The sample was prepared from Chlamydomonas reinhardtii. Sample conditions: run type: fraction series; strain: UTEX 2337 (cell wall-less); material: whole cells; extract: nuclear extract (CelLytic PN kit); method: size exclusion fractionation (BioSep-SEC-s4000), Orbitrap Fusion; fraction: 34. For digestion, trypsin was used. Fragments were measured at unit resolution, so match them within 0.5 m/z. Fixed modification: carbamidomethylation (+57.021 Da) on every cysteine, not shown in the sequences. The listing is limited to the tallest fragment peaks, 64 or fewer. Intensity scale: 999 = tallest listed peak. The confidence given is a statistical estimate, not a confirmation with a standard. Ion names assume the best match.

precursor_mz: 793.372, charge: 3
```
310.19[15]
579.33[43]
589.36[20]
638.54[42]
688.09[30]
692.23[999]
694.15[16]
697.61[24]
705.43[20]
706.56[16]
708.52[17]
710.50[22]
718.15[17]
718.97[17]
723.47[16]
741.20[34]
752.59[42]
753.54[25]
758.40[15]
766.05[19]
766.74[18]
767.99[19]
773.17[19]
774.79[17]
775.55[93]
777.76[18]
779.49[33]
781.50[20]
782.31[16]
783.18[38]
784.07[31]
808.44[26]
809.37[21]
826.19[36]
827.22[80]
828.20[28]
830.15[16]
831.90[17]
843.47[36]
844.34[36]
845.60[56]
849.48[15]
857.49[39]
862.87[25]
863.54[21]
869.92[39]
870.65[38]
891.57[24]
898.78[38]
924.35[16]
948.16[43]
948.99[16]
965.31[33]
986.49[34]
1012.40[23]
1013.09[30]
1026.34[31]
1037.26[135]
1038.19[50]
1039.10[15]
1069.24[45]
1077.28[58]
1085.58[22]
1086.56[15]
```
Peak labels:
- y5, 579.33
- y7, 857.49
- y8, 986.49
- y9, 1085.58
- y14++, 827.22
- y15++, 862.87
- y17++, 948.16
- y18++, 1012.40
- y19++, 1069.24
- y6-H2O, 692.23
- y9 13C, 1086.56
Proposed peptide: QLLEGLAGCHDVVEFMPGDYK
Posterior probability: 99%
Could also be: nothing close
Elemental formula: C105H160N26O33S2 | Source protein: Glutamine amidotransferase type-2 domain-containing protein (CHLRE_09g391171v5, A0A2K3DE63) | Protein positions: 180-200 | Species: Chlamydomonas reinhardtii | Residues whose order the peaks leave open: Q1-L2, G5-L6, G8-V12, F15-M16, P17-K21